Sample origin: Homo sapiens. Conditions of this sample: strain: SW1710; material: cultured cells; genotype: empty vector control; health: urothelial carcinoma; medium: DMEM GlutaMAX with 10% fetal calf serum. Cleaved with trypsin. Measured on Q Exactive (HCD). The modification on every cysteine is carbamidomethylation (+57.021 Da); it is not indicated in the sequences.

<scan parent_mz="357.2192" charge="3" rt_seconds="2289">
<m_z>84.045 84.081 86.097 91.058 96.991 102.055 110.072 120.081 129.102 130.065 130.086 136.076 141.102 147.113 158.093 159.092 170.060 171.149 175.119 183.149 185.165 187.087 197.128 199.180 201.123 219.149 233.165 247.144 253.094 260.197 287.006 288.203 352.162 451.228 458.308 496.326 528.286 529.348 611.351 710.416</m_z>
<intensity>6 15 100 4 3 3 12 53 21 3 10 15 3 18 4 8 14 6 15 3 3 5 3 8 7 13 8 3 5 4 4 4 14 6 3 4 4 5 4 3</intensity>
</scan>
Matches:
1. LFVVDHVIK, very strong
Modifications: none
Molecular formula: C52H84N12O12
Mass error: +2.4 ppm
Bond coverage: 5 of 8
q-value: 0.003
From protein: Ubiquitin carboxyl-terminal hydrolase 48 (USP48, Q86UV5)
Measured neutral mass: 1068.636 Da
Order taken from the database: L1-V3, H6-V7
Peak annotations: 84.081 is imm K-NH3; 86.097 is imm L/I; 110.072 is imm H; 120.081 is imm F; 129.102 is y1-H2O; 130.086 is y1-NH3; 147.113 is y1; 219.149 is int(FV-CO); 233.165 is a2; 247.144 is int(FV); 253.094 is int(DH); 260.197 is y2; 352.162 is int(VDH); 451.228 is int(VVDH); 496.326 is y4; 611.351 is y5; 710.416 is y6